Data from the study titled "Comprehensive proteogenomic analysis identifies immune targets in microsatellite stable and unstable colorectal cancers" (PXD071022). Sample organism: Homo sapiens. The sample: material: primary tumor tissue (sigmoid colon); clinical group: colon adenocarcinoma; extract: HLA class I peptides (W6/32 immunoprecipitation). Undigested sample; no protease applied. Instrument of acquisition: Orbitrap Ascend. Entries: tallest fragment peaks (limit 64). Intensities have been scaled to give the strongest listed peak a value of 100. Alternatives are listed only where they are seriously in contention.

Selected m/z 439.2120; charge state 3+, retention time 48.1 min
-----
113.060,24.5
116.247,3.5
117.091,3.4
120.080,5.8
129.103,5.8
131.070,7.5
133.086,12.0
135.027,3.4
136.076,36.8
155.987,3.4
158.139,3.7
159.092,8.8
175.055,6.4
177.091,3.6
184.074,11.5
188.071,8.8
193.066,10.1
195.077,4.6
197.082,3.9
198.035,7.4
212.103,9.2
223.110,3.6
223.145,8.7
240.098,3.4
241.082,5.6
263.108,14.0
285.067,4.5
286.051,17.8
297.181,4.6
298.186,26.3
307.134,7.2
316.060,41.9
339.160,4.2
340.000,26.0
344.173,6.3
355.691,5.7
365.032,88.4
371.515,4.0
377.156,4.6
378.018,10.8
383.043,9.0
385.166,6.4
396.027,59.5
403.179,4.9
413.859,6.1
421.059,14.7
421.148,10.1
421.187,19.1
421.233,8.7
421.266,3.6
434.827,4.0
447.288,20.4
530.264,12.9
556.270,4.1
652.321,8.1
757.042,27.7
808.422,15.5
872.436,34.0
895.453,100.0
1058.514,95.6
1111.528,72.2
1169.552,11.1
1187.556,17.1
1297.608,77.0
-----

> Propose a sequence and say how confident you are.
QEYSRYQRW, almost certain

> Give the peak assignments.
895.453 is y6 | 1058.514 is y7 | 1111.528 is b8 | 136.076 is imm Y | 1187.556 is y8 | 808.422 is y5 | 1169.552 is y8-18 | 159.092 is imm W | 652.321 is y4 | 344.173 is y2-17 | 241.082 is b2-17 | 556.270 is b8(2+) | 240.098 is b2-18